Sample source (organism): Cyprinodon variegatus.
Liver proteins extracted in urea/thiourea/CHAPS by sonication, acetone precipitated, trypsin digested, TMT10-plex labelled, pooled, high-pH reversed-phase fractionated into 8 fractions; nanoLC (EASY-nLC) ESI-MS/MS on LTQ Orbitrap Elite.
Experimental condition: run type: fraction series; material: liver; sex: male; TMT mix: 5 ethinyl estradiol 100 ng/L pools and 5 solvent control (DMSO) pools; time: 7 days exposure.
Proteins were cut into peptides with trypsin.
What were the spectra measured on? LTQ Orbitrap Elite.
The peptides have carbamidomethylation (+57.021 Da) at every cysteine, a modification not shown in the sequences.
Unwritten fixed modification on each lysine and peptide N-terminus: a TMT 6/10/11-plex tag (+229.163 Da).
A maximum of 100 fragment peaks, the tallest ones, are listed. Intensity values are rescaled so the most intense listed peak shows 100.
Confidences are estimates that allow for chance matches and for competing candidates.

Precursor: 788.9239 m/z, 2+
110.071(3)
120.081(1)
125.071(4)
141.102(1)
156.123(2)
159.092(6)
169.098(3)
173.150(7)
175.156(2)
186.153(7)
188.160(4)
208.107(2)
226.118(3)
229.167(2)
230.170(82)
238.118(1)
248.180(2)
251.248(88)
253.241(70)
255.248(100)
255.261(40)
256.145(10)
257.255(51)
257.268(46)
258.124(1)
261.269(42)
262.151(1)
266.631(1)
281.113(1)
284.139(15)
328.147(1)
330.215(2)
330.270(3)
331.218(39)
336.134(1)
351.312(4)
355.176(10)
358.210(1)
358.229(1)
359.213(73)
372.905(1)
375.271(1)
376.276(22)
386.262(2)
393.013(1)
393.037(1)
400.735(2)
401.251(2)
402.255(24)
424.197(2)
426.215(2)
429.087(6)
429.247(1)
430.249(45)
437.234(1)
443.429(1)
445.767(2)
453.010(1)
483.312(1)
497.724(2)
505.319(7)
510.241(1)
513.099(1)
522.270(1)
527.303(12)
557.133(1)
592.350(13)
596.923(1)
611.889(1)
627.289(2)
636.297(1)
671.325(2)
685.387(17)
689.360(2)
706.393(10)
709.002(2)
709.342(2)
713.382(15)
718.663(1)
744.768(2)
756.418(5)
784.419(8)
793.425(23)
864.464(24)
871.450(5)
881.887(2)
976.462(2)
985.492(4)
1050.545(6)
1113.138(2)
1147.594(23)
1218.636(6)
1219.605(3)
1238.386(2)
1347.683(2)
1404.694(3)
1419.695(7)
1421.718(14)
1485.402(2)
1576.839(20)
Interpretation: EAPWASNSEK (confidence 0.99)
Modifications: only the fixed ones
Chemical formula: C64[13C]8H111N15[15N]2O22
Error: +2.1 ppm
Intensity explained: 45%
Bonds covered: 9 of 9
Species: Cyprinodon variegatus
Matched peaks:
ion	m/z
immonium W	159.092
whole tag	230.170
a1	331.218
internal APW	355.176
b1	359.213
y1	376.276
a2	402.255
internal APWA	426.215
b2	430.249
y2	505.319
b3	527.303
y3	592.350
a4	685.387
y4-NH3	689.360
y4	706.393
b4	713.382
b5	784.419
y5	793.425
y6	864.464
b6	871.450
b7	985.492
y7	1050.545
y8	1147.594
y9	1218.636
prec	1576.839